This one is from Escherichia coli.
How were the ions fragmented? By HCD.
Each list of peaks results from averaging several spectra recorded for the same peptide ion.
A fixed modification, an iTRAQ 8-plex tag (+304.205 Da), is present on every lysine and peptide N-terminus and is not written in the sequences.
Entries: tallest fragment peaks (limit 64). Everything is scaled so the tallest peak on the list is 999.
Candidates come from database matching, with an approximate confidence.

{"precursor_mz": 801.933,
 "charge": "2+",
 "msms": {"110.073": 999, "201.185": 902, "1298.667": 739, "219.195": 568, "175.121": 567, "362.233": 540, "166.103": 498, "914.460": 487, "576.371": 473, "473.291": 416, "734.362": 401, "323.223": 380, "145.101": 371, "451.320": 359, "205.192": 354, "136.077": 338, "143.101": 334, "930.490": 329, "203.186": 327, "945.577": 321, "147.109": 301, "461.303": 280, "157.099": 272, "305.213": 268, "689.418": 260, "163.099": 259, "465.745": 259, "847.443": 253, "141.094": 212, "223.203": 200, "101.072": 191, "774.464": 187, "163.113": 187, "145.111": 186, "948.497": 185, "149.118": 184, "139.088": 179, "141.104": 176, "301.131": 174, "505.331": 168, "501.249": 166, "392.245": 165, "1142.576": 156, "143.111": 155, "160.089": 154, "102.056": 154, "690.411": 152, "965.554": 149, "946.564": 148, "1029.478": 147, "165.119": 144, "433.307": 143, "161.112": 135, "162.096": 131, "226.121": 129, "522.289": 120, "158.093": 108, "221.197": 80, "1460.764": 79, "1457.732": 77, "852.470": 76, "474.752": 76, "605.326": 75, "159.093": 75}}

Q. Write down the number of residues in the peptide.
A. Residues: 10.

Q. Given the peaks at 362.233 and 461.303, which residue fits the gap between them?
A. Difference 99.070, in line with valine (V) (residue mass 99.068).

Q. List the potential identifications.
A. GVIDYLHYYR
Estimated confidence: confident, 99%

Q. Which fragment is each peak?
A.
m/z 175.121: y1
m/z 501.249: y3
m/z 914.460: y6
m/z 1029.478: y7
m/z 1142.576: y8
m/z 362.233: b1
m/z 461.303: b2
m/z 689.418: b4
m/z 852.470: b5
m/z 965.554: b6
m/z 158.093: y1-NH3
m/z 734.362: y5-NH3
m/z 433.307: a2
m/z 110.073: Imm-H
m/z 136.077: Imm-Y
m/z 305.213: whole tag
m/z 690.411: b4 isotope

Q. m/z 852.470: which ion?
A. m/z 852.470 is assigned as b5, that is, the first 5 residues (GVIDY), charge 1+.

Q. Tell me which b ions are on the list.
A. b1, b2, b4, b5 and b6.